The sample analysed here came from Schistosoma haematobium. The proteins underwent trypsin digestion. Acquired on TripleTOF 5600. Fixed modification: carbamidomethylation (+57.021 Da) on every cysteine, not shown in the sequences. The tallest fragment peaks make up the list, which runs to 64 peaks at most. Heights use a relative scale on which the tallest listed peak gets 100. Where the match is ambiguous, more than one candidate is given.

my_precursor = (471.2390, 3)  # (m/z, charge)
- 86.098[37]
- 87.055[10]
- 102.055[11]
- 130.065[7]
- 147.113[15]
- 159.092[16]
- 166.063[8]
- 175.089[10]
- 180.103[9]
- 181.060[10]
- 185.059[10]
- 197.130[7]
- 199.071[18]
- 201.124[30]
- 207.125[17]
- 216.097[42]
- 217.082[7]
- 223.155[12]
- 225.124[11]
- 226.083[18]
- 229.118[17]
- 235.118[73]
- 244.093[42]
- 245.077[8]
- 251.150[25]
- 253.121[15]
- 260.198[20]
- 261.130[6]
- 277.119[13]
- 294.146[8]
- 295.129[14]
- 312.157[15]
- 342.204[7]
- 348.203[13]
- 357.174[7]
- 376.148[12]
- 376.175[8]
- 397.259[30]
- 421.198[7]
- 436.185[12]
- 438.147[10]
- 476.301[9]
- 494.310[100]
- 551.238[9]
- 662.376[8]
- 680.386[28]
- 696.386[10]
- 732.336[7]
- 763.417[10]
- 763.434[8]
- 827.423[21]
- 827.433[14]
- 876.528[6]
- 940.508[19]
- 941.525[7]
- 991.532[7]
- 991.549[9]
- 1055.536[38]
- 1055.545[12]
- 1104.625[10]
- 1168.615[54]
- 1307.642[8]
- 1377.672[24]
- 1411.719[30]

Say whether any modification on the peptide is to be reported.
Yes, as follows: oxidation on M6.

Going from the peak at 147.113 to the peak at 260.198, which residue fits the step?
The gap is 113.085, which matches leucine or isoleucine (L/I), residue mass 113.084.

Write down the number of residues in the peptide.
Residues: 11.

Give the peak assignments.
- 147.113: y1 +K
- 260.198: y2 +L
- 397.259: y3 +H
- 494.310: y4 +P
- 680.386: y5 +W
- 827.423: y6 +M(ox)
- 940.508: y7 +L
- 1055.536: y8 +D
- 1168.615: y9 +L
- 244.093: b2 +NE
- 357.174: b3 +L
- 732.336: b6 +DLM(ox)
- 476.301: y4-H2O
- 991.532: y8-CH4SO
- 1104.625: y9-CH4SO
- 226.083: b2-H2O
- 87.055: a1
- 216.097: a2
- 201.124: internal-LD-CO
- 207.125: internal-PH-CO
- 223.155: internal-HL-CO
- 229.118: internal-LD
- 235.118: internal-PH
- 251.150: internal-HL
- 342.204: internal-LDL
- 348.203: internal-PHL
- 421.198: internal-WPH
- 86.098: imm L/I
- 102.055: imm E
- 159.092: imm W

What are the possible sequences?
NELDLM(ox)WPHLK [very high, 98%]

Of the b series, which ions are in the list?
b2, b3 and b6.

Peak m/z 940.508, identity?
Identity of m/z 940.508: y7 - the last 7 residues (LMWPHLK), charge 1+.

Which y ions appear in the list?
y1, y2, y3, y4, y5, y6, y7, y8 and y9.